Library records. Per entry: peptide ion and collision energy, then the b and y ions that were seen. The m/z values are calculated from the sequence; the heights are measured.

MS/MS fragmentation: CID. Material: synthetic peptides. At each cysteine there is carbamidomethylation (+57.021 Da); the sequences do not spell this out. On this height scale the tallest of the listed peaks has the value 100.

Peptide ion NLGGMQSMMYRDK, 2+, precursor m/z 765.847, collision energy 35
	652.283(100) y11²⁺
	930.417(52) y7
	1303.559(46) y11
	1058.476(36) y8
	708.825(35) y12²⁺
	712.345(32) y5
	581.304(23) y4
	843.385(20) y6
	1384.581(18) b12
	623.773(16) y10²⁺
	635.280(13) b11²⁺
	1246.538(13) y10
	418.241(12) y3
	1269.554(11) b11
	595.262(10) y9²⁺
	1189.516(8) y9
	601.276(6) b6
	692.794(6) b12²⁺
	473.218(5) b5
	688.308(5) b7
	228.134(4) b2
	342.177(4) b4
	262.140(3) y2
	285.156(3) b3
	529.742(3) y8²⁺
	819.349(3) b8
	950.389(3) b9
	1113.453(3) b10

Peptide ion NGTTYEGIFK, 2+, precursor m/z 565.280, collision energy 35
	857.440(100) y7
	479.748(91) y8²⁺
	756.393(70) y6
	537.230(34) b5
	294.181(31) y2
	593.329(30) y5
	958.488(29) y8
	464.287(28) y4
	508.258(23) y9²⁺
	273.119(20) b3
	374.167(20) b4
	723.294(17) b7
	429.224(12) y7²⁺
	836.378(10) b8
	983.447(8) b9
	666.273(7) b6
	172.072(6) b2
	407.265(5) y3
	1015.509(3) y9
	297.168(2) y5²⁺
	378.700(1) y6²⁺

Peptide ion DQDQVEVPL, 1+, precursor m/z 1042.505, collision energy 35
	814.358(100) b7
	715.289(4) b6
	586.247(3) b5
	927.478(2) y8
	911.411(1) b8

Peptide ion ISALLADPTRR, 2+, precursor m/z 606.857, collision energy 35
	529.320(100) y4
	684.393(26) b7
	385.245(13) b4
	498.329(9) b5
	550.315(8) y10²⁺
	569.366(8) b6
	1038.594(8) b10
	272.160(7) b3
	471.280(6) y8²⁺
	506.799(6) y9²⁺
	715.385(6) y6
	414.738(5) y7²⁺
	644.347(5) y5
	175.119(4) y1
	828.469(3) y7
	322.677(2) y5²⁺
	358.196(2) y6²⁺

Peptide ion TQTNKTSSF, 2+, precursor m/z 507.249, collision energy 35
	784.384(100) y7
	230.114(50) b2
	848.411(21) b8
	683.336(15) y6
	761.379(15) b7
	166.086(12) y1
	253.118(12) y2
	424.709(12) b8²⁺
	441.198(9) y4
	456.725(9) y8²⁺
	573.299(9) b5
	331.161(6) b3
	392.695(6) y7²⁺
	569.293(6) y5
	674.347(6) b6

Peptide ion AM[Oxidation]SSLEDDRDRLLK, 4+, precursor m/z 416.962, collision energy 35
	482.923(100) y12³⁺
	306.112(40) b3
	400.759(39) y6²⁺
	531.935(18) y13³⁺
	636.849(11) y10²⁺
	453.912(9) y11³⁺
	511.216(6) b9²⁺
	580.307(6) y9²⁺
	219.080(5) b2
	267.508(5) y6³⁺
	458.272(5) y7²⁺
	344.193(4) y8³⁺
	680.365(4) y11²⁺
	387.207(3) y9³⁺
	506.912(3) b13³⁺
	568.730(3) b10²⁺
	147.113(2) y1
	265.195(2) y4²⁺
	424.902(2) y10³⁺
	515.786(2) y8²⁺
	750.297(2) b7
	373.281(1) y3
	506.228(1) b5

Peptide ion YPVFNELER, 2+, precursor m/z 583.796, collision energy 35
	502.264(100) y8²⁺
	807.400(60) y6
	906.468(43) y7
	660.331(28) y5
	261.123(14) b2
	360.192(10) b3
	453.738(10) y7²⁺
	417.246(8) y3
	1003.521(8) y8
	546.288(7) y4
	507.260(6) b4
	304.162(3) y2
	750.346(3) b6
	992.472(3) b8
	175.119(1) y1
	621.303(1) b5

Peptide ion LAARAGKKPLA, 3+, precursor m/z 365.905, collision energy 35
	491.811(100) y10²⁺
	456.293(85) y9²⁺
	447.288(9) b9²⁺
	412.267(7) b4
	185.128(5) b2
	503.830(4) b10²⁺
	342.724(3) y7²⁺
	300.192(2) y3
	483.304(2) b5
	420.774(1) y8²⁺
	428.287(1) y4